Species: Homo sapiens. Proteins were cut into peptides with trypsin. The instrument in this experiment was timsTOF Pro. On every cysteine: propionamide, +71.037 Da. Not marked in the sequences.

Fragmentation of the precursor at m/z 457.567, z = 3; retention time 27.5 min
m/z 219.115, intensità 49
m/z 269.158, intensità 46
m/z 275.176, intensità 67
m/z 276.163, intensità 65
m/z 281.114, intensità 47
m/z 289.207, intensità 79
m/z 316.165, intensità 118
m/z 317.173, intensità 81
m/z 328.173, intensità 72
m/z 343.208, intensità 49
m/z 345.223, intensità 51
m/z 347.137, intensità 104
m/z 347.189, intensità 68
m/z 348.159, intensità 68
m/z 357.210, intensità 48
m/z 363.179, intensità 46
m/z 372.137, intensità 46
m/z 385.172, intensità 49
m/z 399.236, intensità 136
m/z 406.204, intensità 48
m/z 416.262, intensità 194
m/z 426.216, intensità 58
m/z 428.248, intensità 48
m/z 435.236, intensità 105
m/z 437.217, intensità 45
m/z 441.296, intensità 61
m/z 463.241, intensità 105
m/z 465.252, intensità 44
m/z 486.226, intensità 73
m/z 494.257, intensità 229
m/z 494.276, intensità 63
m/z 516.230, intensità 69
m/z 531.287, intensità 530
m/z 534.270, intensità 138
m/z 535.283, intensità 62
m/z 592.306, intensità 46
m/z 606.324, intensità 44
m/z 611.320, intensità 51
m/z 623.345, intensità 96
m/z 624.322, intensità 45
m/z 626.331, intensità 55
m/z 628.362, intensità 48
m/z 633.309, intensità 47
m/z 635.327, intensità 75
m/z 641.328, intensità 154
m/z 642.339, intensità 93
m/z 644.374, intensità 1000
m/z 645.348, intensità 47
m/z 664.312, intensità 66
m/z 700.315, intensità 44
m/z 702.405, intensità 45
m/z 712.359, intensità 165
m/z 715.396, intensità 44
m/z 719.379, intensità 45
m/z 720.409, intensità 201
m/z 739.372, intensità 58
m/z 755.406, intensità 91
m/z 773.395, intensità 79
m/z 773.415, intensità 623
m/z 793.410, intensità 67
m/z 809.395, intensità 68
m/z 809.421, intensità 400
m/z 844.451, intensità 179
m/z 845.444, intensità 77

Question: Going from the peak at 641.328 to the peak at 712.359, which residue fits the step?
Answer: That is a gap of 71.031, so it matches alanine (A) (residue mass 71.037).

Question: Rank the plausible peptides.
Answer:
* CATSKPAFFAEK (99%)

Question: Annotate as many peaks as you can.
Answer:
y3 347.189
y4 494.257
y5 641.328
y6 712.359
y7 809.421
b3 347.137

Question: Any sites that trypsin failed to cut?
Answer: None.